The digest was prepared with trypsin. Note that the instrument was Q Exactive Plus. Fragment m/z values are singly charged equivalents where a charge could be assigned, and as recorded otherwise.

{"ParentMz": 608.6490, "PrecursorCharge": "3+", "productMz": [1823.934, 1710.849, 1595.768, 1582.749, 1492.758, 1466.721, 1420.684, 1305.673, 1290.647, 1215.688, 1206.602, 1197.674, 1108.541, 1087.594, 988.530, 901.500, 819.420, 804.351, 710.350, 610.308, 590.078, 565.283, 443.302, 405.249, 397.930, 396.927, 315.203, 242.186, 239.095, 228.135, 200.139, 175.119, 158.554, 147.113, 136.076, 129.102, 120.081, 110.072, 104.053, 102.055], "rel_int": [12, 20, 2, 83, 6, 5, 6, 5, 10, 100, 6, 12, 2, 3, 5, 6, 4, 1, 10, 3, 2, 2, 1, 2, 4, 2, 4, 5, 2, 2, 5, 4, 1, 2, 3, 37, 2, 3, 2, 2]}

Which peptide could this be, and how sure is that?
LKYEATIADMEDRLR
P(correct): 0.99

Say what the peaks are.
102.055 imm. E, 104.053 imm. M, 136.076 imm. Y, 175.119 y1, 242.186 b2, 405.249 b3, 610.308 y10^2, 710.350 y12^2, 819.420 y6, 1290.647 y11, 1582.749 y13, 1710.849 y14, 1823.934 precursor

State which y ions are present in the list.
y1, y6, y10, y11, y12, y13 and y14.

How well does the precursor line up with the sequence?
Compared with the calculated m/z (608.6489), the error amounts to +0.2 ppm.

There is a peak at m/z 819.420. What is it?
The peak at m/z 819.420 belongs to y6, i.e. the last 6 residues (MEDRLR), charge 1+.

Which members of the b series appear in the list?
b2 and b3.